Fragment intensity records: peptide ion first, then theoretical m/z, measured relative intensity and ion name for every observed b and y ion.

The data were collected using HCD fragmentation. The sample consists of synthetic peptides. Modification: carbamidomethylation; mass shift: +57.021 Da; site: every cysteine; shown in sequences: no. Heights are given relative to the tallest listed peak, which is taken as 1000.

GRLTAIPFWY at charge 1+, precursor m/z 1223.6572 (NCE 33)
BEGIN PEAKS
214.130; 110 b2
368.160; 390 y2
499.299; 350 b5
612.282; 1000 y4
612.383; 690 b6
725.366; 140 y5
856.504; 170 b8
1042.583; 280 b9
END PEAKS

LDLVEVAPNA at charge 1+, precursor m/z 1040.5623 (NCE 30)
BEGIN PEAKS
204.098; 100 y2
229.118; 340 b2
301.151; 1000 y3
342.202; 640 b3
372.188; 440 y4
441.271; 320 b4
570.313; 420 b5
669.382; 180 b6
740.419; 90 b7
END PEAKS

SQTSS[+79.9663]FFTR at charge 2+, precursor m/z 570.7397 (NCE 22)
BEGIN PEAKS
175.119; 30 y1
216.098; 230 b2
276.167; 30 y2
317.146; 40 b3
423.235; 20 y3
463.194; 20 y7++
527.224; 10 y8++
570.303; 1000 y4
737.302; 40 y5
824.334; 70 y6
925.382; 300 y7
END PEAKS

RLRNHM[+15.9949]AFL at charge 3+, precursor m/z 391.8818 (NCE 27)
BEGIN PEAKS
132.102; 300 y1
270.672; 20 b4++
279.170; 120 y2
339.201; 510 b5++
350.207; 20 y3
412.719; 460 b6++
448.238; 1000 b7++
521.772; 440 b8++
END PEAKS

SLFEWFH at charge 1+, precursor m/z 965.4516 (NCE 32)
BEGIN PEAKS
156.077; 1000 y1
201.123; 200 b2
303.145; 680 y2
348.192; 340 b3
477.234; 480 b4
489.224; 320 y3
663.314; 180 b5
765.336; 130 y5
810.382; 90 b6
END PEAKS

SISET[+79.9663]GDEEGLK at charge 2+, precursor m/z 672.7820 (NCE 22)
BEGIN PEAKS
147.113; 60 y1
201.123; 340 b2
288.155; 70 b3
317.218; 50 y3
417.198; 30 b4
446.261; 30 y4
572.724; 1000 y10++
629.266; 30 y11++
690.330; 40 y6
747.352; 160 y7
928.366; 140 y8
1057.409; 70 y9
1144.441; 820 y10
END PEAKS

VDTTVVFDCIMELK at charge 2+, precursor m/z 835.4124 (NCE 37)
BEGIN PEAKS
147.113; 299 y1
215.103; 1000 b2
260.197; 494 y2
316.150; 299 b3
389.239; 287 y3
417.198; 356 b4
516.266; 184 b5
520.280; 644 y4
633.364; 138 y5
793.395; 345 y6
908.422; 287 y7
1055.490; 805 y8
1154.558; 712 y9
1253.627; 149 y10
1354.675; 46 y11
END PEAKS

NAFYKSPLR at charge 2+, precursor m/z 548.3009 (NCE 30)
BEGIN PEAKS
175.119; 130 y1
186.087; 370 b2
300.695; 50 y5++
333.156; 540 b3
382.227; 110 y6++
385.256; 150 y3
455.761; 620 y7++
472.288; 600 y4
491.279; 280 y8++
600.383; 690 y5
711.346; 40 b6
763.446; 1000 y6
910.515; 560 y7
921.483; 20 b8
981.552; 30 y8
END PEAKS

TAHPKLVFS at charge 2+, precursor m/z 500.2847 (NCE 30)
BEGIN PEAKS
106.050; 130 y1
173.092; 140 b2
253.118; 730 y2
310.151; 1000 b3
345.713; 20 y6++
374.229; 140 b7++
414.242; 820 y7++
447.763; 230 b8++
449.761; 50 y8++
465.271; 20 y4
535.299; 60 b5
593.366; 50 y5
648.383; 150 b6
690.419; 740 y6
747.451; 480 b7
827.477; 70 y7
894.520; 50 b8
END PEAKS